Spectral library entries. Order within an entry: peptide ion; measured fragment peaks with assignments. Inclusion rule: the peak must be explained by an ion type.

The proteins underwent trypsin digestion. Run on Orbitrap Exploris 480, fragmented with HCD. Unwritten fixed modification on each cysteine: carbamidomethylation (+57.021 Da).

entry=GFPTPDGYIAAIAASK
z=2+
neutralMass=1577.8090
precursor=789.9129
     peak_mz     Relative   Annotation
      120.08        20.42        Imm-F
      129.10         7.48       y1-H2O
      136.08         8.81        Imm-Y
      147.11         9.01           y1
      177.10        21.14           a2
      234.14         7.24           y2
      302.15         7.31           b3
      376.22        11.16           y4
      403.20        10.75           b4
      546.26         6.54    int PDGYI
      560.34         9.70           y6
      588.81        45.14        y12++
      631.38        18.92           y7
      639.34         8.35        y13++
      678.86         6.38    y14-H2O++
      687.87        18.93        y14++
      744.47        16.36           y8
      964.54        18.46          y10
     1061.56         8.74      y11-H2O
     1079.58        10.85          y11
     1159.59         7.14      y12-NH3
     1176.63       100.00          y12
     1277.68        12.26          y13
     1374.71        13.13          y14
//
How sure: firm